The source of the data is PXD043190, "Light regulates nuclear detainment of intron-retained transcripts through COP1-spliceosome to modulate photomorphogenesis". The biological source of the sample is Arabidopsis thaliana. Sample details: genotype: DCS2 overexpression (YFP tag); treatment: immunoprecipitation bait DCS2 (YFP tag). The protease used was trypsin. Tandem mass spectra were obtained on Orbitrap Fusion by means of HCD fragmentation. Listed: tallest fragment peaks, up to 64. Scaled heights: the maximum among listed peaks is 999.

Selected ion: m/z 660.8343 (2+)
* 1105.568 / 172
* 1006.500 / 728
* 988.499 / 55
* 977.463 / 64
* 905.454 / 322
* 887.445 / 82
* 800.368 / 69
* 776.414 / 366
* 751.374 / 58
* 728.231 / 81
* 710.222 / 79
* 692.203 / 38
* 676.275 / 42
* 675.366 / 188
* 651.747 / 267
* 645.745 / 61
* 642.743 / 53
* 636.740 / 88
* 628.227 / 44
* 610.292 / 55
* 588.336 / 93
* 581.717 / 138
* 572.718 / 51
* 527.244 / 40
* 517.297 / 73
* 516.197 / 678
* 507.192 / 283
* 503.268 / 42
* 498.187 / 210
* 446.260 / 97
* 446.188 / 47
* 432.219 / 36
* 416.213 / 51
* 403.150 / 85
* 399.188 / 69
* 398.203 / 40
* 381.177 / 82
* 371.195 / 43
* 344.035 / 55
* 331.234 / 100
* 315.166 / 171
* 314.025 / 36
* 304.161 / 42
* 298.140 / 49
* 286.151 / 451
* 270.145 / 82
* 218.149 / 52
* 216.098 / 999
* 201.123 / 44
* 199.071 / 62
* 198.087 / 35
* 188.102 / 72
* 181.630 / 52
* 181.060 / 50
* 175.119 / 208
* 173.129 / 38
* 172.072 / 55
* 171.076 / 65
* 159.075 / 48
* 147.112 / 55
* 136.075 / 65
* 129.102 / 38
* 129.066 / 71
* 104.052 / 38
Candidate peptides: {"TNVTETSAADLAK": 0.99}
Monoisotopic mass: 1319.6569 Da; Precursor mass error: -2.1 ppm; Matched intensity: 51%; Bonds covered: 11 of 12; Measured neutral mass: 1319.654 Da; Order taken from the database: T1-N2
Fragment assignments: 129.102 -> y1-H2O | 147.112 -> y1 | 159.075 -> internal SA | 188.102 -> a2 | 198.087 -> b2-H2O | 199.071 -> b2-NH3 | 201.123 -> y2-NH3 | 216.098 -> b2 | 218.149 -> y2 | 298.140 -> b3-NH3 | 315.166 -> b3 | 331.234 -> y3 | 371.195 -> internal AADL | 398.203 -> b4-H2O | 399.188 -> b4-NH3 | 416.213 -> b4 | 446.260 -> y4 | 517.297 -> y5 | 527.244 -> b5-H2O | 588.336 -> y6 | 675.366 -> y7 | 776.414 -> y8 | 887.445 -> y9-H2O | 905.454 -> y9 | 988.499 -> y10-H2O | 1006.500 -> y10 | 1105.568 -> y11